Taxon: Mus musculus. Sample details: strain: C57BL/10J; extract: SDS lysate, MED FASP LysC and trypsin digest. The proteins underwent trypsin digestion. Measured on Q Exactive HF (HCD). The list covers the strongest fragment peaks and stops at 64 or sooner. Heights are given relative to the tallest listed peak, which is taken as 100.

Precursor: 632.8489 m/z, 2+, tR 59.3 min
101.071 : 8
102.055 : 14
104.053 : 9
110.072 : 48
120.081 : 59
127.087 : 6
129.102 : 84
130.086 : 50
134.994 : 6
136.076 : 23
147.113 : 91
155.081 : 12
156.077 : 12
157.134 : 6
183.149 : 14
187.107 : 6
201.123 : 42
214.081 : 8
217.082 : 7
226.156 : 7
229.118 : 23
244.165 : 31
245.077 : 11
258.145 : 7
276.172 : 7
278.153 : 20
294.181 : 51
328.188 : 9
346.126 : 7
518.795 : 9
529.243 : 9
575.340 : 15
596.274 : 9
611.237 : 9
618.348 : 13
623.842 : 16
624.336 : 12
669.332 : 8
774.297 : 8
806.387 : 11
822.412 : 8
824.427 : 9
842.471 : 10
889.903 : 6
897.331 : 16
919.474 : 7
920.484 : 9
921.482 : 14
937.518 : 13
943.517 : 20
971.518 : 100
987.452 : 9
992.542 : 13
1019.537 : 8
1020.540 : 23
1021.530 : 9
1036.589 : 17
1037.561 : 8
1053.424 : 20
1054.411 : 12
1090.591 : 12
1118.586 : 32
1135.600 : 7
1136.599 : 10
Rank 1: DIVLRASSEFK
ID confidence: 0.99
Molecular formula: C56H93N15O18
Matched intensity: 60%
Bonds covered: 7 of 10
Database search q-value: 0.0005
Source protein: Wolframin (Wfs1, P56695)
Species: Mus musculus
Precursor neutral mass: 1263.683 Da
Order not shown by the fragments: R5-S8
Fragment annotation: 147.113 -> y1, 294.181 -> y2, 824.427 -> y7, 937.518 -> y8, 1036.589 -> y9, 518.795 -> y9^2, 575.340 -> y10^2, 229.118 -> b2, 328.188 -> b3, 842.471 -> b8, 971.518 -> b9, 1118.586 -> b10, 129.102 -> y1-18, 130.086 -> y1-17, 276.172 -> y2-18, 920.484 -> y8-17, 201.123 -> a2, 943.517 -> a9, 1090.591 -> a10, 623.842 -> precursor-18^2, 624.336 -> precursor-17^2, 217.082 -> int(SE), 102.055 -> imm. E, 120.081 -> imm. F